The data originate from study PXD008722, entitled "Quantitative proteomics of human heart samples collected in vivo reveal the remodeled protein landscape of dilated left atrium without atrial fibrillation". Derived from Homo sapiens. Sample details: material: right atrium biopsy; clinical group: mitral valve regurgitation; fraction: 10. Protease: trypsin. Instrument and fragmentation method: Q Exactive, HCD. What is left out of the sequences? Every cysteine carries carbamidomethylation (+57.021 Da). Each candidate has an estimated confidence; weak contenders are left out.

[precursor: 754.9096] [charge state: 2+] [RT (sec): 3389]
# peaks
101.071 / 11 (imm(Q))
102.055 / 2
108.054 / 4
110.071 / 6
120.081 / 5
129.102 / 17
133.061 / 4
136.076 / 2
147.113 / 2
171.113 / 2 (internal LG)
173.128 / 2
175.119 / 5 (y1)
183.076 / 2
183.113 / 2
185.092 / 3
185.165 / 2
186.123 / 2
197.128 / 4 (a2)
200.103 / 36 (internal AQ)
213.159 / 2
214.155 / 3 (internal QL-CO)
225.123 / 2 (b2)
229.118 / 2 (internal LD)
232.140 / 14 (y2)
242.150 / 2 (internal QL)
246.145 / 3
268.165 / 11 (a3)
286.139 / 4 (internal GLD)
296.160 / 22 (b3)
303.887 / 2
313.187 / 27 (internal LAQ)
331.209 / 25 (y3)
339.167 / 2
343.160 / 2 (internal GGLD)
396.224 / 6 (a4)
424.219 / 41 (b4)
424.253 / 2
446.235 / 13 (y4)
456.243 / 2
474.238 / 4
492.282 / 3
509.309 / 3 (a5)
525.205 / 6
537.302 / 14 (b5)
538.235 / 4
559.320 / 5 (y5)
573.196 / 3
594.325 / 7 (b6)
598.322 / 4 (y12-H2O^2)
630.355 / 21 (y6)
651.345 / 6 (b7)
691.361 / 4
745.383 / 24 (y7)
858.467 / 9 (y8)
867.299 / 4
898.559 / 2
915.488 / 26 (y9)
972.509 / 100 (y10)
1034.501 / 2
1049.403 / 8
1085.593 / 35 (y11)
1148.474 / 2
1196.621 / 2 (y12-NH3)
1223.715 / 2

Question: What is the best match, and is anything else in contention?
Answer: [Gln->pyro-Glu]-QLAQLGGLDALDVGR
Confidence: 99%

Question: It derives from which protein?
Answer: ADP-ribosylhydrolase ARH1 (ADPRH, P54922), residues 36 to 50.

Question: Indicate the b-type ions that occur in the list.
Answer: b2, b3, b4, b5, b6 and b7.

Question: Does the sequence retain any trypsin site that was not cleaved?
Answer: No, none.

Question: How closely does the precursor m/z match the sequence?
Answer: From the calculated m/z, 754.9070, an error of +3.4 ppm follows.